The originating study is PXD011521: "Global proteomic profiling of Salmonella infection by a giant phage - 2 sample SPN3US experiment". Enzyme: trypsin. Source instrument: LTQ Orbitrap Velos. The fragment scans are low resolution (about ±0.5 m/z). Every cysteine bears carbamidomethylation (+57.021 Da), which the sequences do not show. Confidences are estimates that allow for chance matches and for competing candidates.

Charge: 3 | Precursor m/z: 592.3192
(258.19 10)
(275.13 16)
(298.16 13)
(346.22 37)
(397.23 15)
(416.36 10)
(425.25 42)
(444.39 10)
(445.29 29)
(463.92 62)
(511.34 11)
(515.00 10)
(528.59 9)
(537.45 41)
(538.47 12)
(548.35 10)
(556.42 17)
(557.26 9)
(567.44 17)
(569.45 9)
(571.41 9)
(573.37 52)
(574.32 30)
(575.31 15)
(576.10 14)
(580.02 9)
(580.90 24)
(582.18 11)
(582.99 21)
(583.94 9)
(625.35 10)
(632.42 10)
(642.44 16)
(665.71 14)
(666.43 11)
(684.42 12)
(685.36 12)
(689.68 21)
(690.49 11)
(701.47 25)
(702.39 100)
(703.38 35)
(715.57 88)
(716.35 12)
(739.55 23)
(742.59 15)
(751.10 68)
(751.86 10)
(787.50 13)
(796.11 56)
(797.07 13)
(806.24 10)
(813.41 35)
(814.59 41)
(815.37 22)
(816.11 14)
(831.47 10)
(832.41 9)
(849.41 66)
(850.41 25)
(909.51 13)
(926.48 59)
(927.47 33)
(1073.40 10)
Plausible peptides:
- IAIVNMGNLFQQ(deam)VAQK | tentative
- IAIVNMGNLFQ(deam)QVAQK | doubtful
Positional isomers that this scan does not fully resolve.
Measured neutral mass: 1773.936 Da
Assigned peaks, taking the likeliest candidate: 258.19 y2-NH3; 275.13 y2; 298.16 b3; 346.22 y3; 397.23 b4; 425.25 y7++; 445.29 y4; 463.92 b9++; 511.34 b5; 537.45 b10++; 567.44 y10++; 574.32 y5; 625.35 b6-NH3; 642.44 b6; 685.36 y6-NH3; 702.39 y6; 703.38 y6 M+1; 715.57 b13++; 739.55 y13++; 751.10 b14++; 796.11 y14++; 813.41 b8; 831.47 y15++ or y7-H2O; 849.41 y7; 850.41 y7 M+1; 926.48 b9; 927.47 b9 M+1